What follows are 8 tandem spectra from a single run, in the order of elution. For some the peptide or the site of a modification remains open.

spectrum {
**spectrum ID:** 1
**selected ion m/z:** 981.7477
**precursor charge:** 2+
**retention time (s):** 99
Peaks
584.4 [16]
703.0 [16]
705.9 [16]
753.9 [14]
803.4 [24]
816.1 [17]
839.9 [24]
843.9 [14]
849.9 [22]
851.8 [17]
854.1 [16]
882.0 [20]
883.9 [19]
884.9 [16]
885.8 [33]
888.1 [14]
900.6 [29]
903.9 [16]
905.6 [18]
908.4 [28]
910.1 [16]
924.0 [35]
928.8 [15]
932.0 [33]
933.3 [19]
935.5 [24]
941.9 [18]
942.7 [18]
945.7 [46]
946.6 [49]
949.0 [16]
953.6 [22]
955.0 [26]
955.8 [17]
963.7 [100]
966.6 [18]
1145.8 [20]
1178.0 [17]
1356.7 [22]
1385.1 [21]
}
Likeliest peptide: unknown

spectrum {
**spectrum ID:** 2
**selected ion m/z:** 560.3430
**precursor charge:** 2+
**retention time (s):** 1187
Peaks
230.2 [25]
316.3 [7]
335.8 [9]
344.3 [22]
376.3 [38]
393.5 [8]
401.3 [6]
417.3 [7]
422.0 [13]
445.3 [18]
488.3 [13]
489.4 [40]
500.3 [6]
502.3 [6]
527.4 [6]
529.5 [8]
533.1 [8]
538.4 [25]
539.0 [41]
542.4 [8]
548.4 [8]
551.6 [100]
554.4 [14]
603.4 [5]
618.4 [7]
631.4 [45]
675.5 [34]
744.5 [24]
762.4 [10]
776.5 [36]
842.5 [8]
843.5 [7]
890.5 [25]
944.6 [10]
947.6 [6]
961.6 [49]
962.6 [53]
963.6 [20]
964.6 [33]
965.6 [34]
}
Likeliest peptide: [TMT6plex]-ASGGEIK[TMT6plex] (0.50); or none of these (0.50)
Peaks accounted for:
376.3 → y1
489.4 → y2
618.4 → y3
675.5 → y4
445.3 → b3
502.3 → b4
631.4 → b5
744.5 → b6
401.3 → y6-H2O++
417.3 → a3
603.4 → a5
551.6 → precursor-H2O++

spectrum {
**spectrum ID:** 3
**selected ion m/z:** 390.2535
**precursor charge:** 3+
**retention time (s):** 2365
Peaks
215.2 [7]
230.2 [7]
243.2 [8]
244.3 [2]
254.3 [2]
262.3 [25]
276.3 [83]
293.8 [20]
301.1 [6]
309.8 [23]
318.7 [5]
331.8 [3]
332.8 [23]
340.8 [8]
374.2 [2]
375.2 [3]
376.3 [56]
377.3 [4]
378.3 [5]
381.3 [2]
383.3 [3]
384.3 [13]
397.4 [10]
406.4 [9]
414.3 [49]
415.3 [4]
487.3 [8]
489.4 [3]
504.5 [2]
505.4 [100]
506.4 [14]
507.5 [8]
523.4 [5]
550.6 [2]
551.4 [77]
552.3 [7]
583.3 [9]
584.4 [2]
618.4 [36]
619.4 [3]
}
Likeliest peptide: no confident match

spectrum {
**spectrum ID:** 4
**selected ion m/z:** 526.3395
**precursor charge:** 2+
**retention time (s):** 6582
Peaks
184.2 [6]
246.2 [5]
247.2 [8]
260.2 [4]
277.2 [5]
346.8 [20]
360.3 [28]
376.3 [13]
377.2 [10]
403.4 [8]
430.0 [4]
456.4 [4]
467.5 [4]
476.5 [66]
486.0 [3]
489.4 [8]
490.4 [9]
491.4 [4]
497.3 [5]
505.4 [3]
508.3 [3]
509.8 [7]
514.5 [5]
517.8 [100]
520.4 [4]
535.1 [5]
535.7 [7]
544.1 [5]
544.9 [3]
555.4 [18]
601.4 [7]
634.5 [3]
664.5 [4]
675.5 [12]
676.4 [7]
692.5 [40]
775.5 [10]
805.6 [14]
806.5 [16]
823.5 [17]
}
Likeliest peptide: not identified

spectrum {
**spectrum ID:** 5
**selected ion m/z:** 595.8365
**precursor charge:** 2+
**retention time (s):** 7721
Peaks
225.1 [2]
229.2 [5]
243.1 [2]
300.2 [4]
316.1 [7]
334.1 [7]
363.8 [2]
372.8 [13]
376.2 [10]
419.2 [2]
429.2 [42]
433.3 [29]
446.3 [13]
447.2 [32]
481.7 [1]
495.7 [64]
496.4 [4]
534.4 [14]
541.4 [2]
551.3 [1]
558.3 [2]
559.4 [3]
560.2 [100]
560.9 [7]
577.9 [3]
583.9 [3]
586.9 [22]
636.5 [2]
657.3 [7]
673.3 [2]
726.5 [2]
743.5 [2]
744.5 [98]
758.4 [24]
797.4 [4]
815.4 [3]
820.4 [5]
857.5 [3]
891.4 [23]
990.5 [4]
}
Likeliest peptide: none found

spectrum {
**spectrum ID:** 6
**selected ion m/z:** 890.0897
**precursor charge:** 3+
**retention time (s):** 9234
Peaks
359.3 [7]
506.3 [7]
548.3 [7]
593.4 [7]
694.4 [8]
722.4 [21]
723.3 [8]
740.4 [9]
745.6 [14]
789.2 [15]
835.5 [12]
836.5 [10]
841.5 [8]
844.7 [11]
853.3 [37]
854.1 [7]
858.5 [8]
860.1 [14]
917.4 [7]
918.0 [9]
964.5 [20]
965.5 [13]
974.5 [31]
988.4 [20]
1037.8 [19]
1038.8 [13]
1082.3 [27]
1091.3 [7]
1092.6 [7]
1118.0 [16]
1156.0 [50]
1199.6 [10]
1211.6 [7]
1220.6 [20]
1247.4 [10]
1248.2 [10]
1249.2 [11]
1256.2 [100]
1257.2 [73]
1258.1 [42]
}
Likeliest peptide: none found

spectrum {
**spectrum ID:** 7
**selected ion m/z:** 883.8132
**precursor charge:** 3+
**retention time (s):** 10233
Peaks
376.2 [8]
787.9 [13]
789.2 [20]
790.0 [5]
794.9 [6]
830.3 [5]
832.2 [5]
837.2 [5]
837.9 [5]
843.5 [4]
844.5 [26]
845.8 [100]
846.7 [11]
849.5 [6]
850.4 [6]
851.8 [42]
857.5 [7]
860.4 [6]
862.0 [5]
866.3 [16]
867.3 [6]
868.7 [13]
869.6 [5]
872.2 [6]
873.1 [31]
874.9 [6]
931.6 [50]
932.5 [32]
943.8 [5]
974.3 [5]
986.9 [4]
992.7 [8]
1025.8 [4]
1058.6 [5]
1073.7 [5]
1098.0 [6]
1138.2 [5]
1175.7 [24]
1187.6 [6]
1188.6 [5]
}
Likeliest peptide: [TMT6plex]-QNESVSRAMC[Carbamidomethyl]ALLNSGGGVIK[TMT6plex] (0.50); or none of these (0.50)
Peaks accounted for:
931.6 → y16++
789.2 → b12++
845.8 → b13++
857.5 → b6-NH3

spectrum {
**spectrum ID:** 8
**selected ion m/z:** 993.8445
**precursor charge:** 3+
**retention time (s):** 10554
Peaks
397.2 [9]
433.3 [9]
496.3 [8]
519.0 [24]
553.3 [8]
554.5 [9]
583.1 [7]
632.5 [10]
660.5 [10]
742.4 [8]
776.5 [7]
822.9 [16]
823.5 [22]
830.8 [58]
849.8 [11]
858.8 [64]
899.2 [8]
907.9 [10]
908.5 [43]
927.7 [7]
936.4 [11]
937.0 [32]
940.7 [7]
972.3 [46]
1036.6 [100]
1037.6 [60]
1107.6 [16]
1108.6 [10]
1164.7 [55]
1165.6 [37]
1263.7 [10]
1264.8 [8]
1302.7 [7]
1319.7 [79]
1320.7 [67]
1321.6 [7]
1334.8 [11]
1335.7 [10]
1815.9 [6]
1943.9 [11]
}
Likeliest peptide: unknown

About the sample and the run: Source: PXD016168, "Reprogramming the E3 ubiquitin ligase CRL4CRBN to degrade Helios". Source species: Homo sapiens. Sample details: run type: fraction series; strain: Jurkat; material: cells; health: T-cell acute lymphoblastic leukemia cell line; time: 4 hours; tmt channels: vehicle (DMSO) x3, ALV1 1 µM, ALV2 1 µM; fraction: 9. The protease used was trypsin. Fragment spectra were generated by CID and measured on Orbitrap Fusion Lumos. Fragments were measured at unit resolution, so match them within 0.5 m/z.